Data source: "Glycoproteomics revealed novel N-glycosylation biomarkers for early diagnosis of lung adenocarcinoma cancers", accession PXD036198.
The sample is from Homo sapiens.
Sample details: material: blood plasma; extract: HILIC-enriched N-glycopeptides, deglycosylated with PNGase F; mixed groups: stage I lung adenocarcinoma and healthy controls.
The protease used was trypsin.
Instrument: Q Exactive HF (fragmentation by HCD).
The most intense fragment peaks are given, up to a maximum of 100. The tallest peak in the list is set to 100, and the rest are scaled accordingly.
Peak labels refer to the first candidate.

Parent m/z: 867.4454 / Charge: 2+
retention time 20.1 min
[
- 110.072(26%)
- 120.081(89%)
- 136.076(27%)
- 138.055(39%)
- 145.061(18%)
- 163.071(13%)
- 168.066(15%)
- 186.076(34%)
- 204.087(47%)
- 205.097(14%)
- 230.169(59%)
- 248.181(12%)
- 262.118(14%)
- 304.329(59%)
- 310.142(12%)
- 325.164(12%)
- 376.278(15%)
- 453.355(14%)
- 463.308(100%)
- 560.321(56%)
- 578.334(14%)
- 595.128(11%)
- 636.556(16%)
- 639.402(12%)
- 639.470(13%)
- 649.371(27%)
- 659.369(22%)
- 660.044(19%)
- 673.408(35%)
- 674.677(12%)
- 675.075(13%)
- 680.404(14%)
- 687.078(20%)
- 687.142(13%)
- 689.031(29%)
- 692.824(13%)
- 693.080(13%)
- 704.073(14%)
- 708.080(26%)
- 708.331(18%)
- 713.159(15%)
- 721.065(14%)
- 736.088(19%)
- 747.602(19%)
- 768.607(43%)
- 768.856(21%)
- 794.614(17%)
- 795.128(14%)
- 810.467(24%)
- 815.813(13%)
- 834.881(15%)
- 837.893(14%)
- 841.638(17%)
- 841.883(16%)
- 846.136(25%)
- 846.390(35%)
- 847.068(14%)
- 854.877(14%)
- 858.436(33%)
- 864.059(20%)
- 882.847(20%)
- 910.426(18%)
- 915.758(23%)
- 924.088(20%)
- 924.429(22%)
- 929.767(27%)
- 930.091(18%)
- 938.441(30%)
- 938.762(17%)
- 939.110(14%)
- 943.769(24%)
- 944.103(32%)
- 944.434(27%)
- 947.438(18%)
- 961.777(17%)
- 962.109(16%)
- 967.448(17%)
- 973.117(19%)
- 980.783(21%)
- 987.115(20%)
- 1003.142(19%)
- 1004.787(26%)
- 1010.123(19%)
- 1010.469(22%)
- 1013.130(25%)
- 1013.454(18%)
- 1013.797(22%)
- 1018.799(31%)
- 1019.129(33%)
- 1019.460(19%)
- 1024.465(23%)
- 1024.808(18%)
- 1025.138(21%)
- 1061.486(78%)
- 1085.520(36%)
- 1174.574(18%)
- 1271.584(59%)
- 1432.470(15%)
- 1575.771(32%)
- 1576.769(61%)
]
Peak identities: 110.072 = imm H | 230.169 = intact tag | 376.278 = y1 | 463.308 = y2 | 560.321 = b4 | 578.334 = y3 | 649.371 = y4 | 673.408 = b5 | 810.467 = b6 | 858.436 = precursor-H2O++ | 924.429 = y6 | 1061.486 = y7 | 1085.520 = b8 | 1174.574 = y8 | 1271.584 = b10
Sequence: [+229.1629]-GSSVIHC[+57.0215]DADSK[+229.1629]
Confidence: almost certain
Alternatives: none
Mods: a TMT 6/10/11-plex tag on the N-terminus, carbamidomethylation on C7 and a TMT 6/10/11-plex tag on K12 | Formula: C66[13C]8H122N18[15N]2O25S | Theoretical neutral mass: 1732.8820 Da | Error: -3.3 ppm | Matched intensity: 25% | Bonds covered: 7 of 11 | Protein's organism: Homo sapiens | Observed mass: 1732.876 Da